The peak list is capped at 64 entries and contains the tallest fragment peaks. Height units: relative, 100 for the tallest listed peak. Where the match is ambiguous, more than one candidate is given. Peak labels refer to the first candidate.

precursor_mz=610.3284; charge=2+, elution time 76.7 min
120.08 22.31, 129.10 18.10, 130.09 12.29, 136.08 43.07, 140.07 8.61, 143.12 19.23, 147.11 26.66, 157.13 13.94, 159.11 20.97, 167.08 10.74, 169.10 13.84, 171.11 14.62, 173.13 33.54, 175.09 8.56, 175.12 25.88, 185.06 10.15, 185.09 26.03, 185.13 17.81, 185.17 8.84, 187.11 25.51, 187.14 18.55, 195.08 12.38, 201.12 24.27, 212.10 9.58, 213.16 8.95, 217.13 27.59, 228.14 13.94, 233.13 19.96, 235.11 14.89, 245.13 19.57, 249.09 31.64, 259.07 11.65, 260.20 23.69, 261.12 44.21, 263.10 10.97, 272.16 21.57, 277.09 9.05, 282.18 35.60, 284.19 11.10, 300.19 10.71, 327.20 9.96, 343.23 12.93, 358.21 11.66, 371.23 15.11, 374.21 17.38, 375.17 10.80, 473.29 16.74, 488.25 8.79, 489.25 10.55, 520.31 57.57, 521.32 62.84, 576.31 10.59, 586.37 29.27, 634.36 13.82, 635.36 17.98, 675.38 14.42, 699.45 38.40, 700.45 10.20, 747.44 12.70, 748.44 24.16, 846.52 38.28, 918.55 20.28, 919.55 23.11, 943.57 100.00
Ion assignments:
y8	943.57
y6	699.45
y7	846.52
a2	249.09
y5	586.37
y1	175.12
Imm-F	120.08
y4	473.29
int. PFL	358.21
b2-H2O	259.07
b2	277.09
Peptide call: M(ox)EPFLLNAIR (very high, 99%)
Modifications: oxidation on M1; Cleavages seen: 6 of 9; Organism: Mus musculus; Neutral mass: 1218.642 Da; Residues the ladder does not order: M1-E2, N7-I9
Probable co-eluting peptide: VSLAVLNPYIK (2+), giving y1 147.11, b2 187.11, y2 260.20, b3 300.19, b4 371.23, y4 520.31, y5 634.36, y6 747.44

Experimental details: This sample is of Mus musculus origin. Conditions of this sample: material: prostate; treatment: untreated; time: 8 weeks. Enzyme: trypsin. Instrument = Q Exactive; fragmentation = HCD.